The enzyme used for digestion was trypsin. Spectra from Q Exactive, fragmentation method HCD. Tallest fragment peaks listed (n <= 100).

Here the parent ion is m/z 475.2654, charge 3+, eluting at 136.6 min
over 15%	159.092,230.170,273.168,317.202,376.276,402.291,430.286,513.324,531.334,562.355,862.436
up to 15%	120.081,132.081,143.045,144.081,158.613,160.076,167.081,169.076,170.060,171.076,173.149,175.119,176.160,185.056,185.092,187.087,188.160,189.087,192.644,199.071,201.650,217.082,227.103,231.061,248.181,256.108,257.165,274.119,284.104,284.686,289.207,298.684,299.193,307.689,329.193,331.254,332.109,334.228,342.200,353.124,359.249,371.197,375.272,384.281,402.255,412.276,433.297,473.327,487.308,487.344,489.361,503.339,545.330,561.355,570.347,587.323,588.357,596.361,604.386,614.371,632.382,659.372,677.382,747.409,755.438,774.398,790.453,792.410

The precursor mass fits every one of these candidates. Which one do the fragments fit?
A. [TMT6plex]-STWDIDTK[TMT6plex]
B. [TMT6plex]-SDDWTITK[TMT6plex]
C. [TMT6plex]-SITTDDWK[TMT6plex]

[TMT6plex]-SITTDDWK[TMT6plex], candidate C.

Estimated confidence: 99%
Peak annotations:
imm. W	159.09
TD-CO internal	189.09
TD-H2O internal	199.07
TD internal	217.08
tag ion	230.17
DD internal	231.06
y(2)-NH3²⁺	273.17
a(1)	289.21
b(1)	317.20
TDD internal	332.11
y(1)-NH3	359.25
y(1)	376.28
a(2)	402.29
b(2)-H2O	412.28
b(2)	430.29
a(3)	503.34
b(3)-H2O	513.32
b(3)	531.33
y(2)-NH3	545.33
y(2)	562.36
a(4)	604.39
b(4)-H2O	614.37
b(4)	632.38
y(3)-H2O	659.37
y(3)	677.38
b(5)	747.41
y(4)-H2O	774.40
y(4)	792.41
b(6)	862.44